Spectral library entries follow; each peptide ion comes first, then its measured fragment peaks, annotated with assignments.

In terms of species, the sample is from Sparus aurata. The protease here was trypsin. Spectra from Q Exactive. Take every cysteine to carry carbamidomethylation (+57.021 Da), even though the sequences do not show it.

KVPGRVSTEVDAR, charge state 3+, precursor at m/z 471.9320
101.071 3
101.108 4 <a1+>
102.055 3 <imm E>
104.053 13
110.071 7
115.087 3
117.102 3
120.081 15
127.087 6
129.102 100
130.086 5
136.076 3
147.113 6
155.081 7
158.092 3 <y1-NH3+>
166.061 2
173.092 2
175.119 12 <y1+>
183.149 13
189.069 3
199.071 3
210.160 4 <b2-H2O+>
211.144 3 <b2-NH3+>
212.103 7
217.082 2
226.118 6
228.134 4
228.170 6 <b2+>
229.129 5 <y2-NH3+>
230.113 3
237.134 4
246.156 82 <y2+>
255.145 4
283.140 4
307.684 3
309.155 2
409.222 9
432.743 7
450.251 3
460.251 3 <y4+>
500.774 4
517.309 2
564.803 4
585.299 4 <y11-NH3++>
593.811 80 <y11++>
599.387 4
605.808 3
612.345 4
613.348 7
614.361 15
634.318 7
643.345 10 <y12++>
713.394 3
714.395 7
727.372 6
728.410 3
777.371 4 <y7+>
828.456 9
869.484 3
876.435 3 <y8+>
899.494 4
941.466 40
1000.545 3
1040.537 3
Chance of being right: 0.99

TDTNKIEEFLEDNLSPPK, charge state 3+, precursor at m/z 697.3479
147.112 14 <y1+>
157.096 5 <int SP-CO>
159.091 20
171.076 7
175.118 7
183.148 12
185.091 9 <int SP>
185.164 11
187.143 7
189.086 10 <a2+>
200.138 8 <int NL-CO>
204.133 9
209.138 7
213.158 5
215.138 10 <int IE-CO>
217.081 14 <b2+>
226.117 9
228.133 11 <int NL>
233.164 6
234.122 5
237.133 7
243.132 8 <int IE>
244.164 26 <y2+>
251.149 15
319.159 22
323.206 5 <y3-H2O+>
341.216 100 <y3+>
388.207 7
428.248 19 <y4+>
463.180 7
523.285 6
529.295 21
541.295 5
551.290 9
559.213 6
592.222 7
616.327 20
655.381 7
673.348 7 <b6+>
704.395 10
705.304 6
729.409 9
747.410 39
770.400 18 <y7+>
802.392 8 <b7+>
830.457 12
835.341 10
862.432 9
873.453 8
876.462 5
881.431 6 <y8-H2O+>
899.442 33 <y8+>
931.431 23 <b8+>
948.425 12
948.515 10
976.482 6
988.445 9
993.519 8
1012.526 12 <y9+>
1060.491 6 <b9-H2O+>
1077.530 8
1078.502 18 <b9+>
1095.493 7
1179.581 6
Chance of being right: 0.99